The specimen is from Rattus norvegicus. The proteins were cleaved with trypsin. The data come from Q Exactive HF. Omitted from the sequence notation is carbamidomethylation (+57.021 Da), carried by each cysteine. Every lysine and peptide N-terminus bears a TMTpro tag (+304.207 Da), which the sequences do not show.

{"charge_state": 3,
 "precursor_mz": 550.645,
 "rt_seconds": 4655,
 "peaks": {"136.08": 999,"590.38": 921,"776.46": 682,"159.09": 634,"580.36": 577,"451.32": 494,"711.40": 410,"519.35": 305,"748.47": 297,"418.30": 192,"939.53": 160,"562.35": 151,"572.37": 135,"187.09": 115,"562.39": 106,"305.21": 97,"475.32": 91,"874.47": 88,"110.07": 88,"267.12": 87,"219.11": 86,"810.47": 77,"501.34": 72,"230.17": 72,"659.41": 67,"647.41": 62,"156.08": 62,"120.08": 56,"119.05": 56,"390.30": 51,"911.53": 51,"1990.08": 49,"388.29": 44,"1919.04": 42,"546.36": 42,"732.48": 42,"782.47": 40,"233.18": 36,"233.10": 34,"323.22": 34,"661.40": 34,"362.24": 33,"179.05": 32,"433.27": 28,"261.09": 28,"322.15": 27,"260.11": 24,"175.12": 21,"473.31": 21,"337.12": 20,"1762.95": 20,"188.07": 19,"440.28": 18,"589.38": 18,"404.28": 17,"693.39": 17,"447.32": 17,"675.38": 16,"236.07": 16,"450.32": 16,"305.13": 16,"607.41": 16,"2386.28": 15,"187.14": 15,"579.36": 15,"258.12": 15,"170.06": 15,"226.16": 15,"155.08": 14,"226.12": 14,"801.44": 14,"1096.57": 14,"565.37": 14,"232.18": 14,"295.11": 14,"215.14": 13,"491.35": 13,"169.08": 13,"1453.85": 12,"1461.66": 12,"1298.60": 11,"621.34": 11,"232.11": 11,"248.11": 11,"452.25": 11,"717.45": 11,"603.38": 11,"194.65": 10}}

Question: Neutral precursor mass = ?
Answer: Multiplying (m/z − 1.00728) by 3 gives a neutral mass of 1648.913 Da.

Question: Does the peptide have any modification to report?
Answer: No, there is none to report.

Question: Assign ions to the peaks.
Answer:
y1	451.32
y1 2+	226.16
y2	580.36
y3	711.40
y4	874.47
b1	418.30
b2	519.35
b3	590.38
b4	776.46
b5	939.53
y2-H2O	562.35
y3-H2O	693.39
b2-H2O	501.34
b3-H2O	572.37
a1	390.30
a2	491.35
a3	562.39
a4	748.47
a5	911.53
internal ME-CO	233.10
internal AW	258.12
internal ME	261.09
internal YM-CO	267.12
internal YM	295.11
Y immonium	136.08
W immonium	159.09
intact tag	305.21

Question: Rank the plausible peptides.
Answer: LTAWYMEK
Estimated probability: 99%

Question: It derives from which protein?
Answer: Ecm29 proteasome adaptor and scaffold (Ecpas, A0A8I6A123), residues 1482 to 1489.

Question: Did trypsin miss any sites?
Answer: No missed sites.